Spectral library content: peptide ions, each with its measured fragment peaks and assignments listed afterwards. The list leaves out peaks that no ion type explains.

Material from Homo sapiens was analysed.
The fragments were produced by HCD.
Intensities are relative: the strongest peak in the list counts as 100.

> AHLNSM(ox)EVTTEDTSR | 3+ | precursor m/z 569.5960
110.072 : 3 [immonium H]
175.119 : 10 [y1]
181.110 : 4 [a2]
203.103 : 4 [internal TT]
209.104 : 20 [b2]
231.099 : 3 [internal TE]
322.188 : 10 [b3]
326.650 : 5 [b6-18^2]
335.656 : 3 [b6^2]
363.201 : 18 [y3]
391.666 : 3 [b7-17^2]
400.177 : 5 [b7^2]
436.231 : 4 [b4]
460.223 : 3 [y4-18]
478.227 : 22 [y4]
505.253 : 12 [b5-18]
523.265 : 10 [b5]
607.270 : 30 [y5]
652.283 : 4 [b6-18]
670.301 : 14 [b6]
708.322 : 47 [y6]
791.359 : 5 [y7-18]
799.346 : 50 [b7]
809.368 : 100 [y7]
898.408 : 10 [b8]
1037.490 : 4 [y9]
Estimated probability: 99%

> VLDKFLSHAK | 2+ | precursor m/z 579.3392
110.072 : 11 [immonium H]
120.081 : 37 [immonium F]
129.103 : 82 [y1-18]
130.087 : 11 [y1-17]
147.113 : 30 [y1]
185.165 : 81 [a2]
200.140 : 10 [y2-18]
201.124 : 7 [y2-17]
213.160 : 38 [b2]
218.150 : 33 [y2]
229.118 : 5 [internal LD]
244.130 : 33 [internal DK]
296.136 : 6 [internal SHA]
328.187 : 10 [b3]
355.209 : 25 [y3]
357.216 : 6 [internal LDK]
415.748 : 7 [y7^2]
442.240 : 32 [y4]
470.764 : 14 [b8^2]
473.260 : 53 [y8^2]
506.279 : 8 [b9^2]
529.806 : 59 [y9^2]
555.325 : 43 [y5]
570.335 : 8 [precursor-18^2]
570.841 : 8 [precursor-18^2 iso1]
603.352 : 10 [b5]
702.393 : 100 [y6]
716.436 : 10 [b6]
830.487 : 26 [y7]
945.518 : 91 [y8]
Estimated probability: 99%